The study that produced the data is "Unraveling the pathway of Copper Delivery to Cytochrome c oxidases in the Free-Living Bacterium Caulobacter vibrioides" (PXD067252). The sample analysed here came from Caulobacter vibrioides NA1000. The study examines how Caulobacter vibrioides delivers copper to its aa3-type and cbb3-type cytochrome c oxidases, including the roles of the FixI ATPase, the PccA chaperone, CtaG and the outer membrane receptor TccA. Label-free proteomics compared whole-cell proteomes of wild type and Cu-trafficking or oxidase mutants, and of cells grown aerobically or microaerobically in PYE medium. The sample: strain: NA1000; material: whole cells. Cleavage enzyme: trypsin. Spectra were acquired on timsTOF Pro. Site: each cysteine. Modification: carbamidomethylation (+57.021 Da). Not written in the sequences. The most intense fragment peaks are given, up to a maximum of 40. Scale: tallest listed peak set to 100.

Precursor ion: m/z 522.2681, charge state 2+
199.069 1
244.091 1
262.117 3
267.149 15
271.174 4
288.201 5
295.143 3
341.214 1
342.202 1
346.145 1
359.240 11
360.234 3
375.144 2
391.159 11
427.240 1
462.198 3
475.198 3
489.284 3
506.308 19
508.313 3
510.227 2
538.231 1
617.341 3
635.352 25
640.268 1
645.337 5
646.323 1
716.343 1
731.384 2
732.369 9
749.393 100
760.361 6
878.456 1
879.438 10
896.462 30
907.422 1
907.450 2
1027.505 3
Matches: {"FFNEFAIR": "99%"}
PTMs: none
Monoisotopic mass: 1042.5236 Da
Mass error: -1.9 ppm
Share of listed intensity explained: 87%
Protein's organism: Caulobacter vibrioides
Ion assignments:
244.091 internal NE
262.117 internal FN
267.149 a2
271.174 y2-NH3
288.201 y2
295.143 b2
359.240 y3
391.159 internal FNE
462.198 internal NEFA
489.284 y4-NH3
506.308 y4
538.231 b4
617.341 y5-H2O
635.352 y5
731.384 y6-H2O
732.369 y6-NH3
749.393 y6
878.456 y7-H2O
879.438 y7-NH3
896.462 y7